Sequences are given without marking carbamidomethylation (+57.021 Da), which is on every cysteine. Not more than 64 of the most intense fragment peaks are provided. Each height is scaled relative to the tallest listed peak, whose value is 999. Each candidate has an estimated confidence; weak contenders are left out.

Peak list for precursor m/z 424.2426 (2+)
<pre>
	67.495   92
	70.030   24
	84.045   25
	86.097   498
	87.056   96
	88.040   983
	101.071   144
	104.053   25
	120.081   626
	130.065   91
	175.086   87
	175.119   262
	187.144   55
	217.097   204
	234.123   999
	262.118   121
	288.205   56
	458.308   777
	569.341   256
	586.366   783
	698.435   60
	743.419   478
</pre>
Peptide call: NFQGLLR
ID confidence: likely
Other possibilities: NFQGLIR (unlikely)
Measured neutral mass: 846.471 Da
Interpreted peaks for the first candidate: 84.045 = immonium Q-NH3, 86.097 = immonium L/I, 87.056 = a1, 101.071 = immonium Q, 120.081 = immonium F, 175.119 = y1, 234.123 = a2, 262.118 = b2, 288.205 = y2, 458.308 = y4, 569.341 = y5-NH3, 586.366 = y5

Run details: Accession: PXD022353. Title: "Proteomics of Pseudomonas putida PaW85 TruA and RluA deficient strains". The biological material was derived from Pseudomonas putida KT2440. Cleavage enzyme: trypsin. Data were collected on LTQ Orbitrap XL.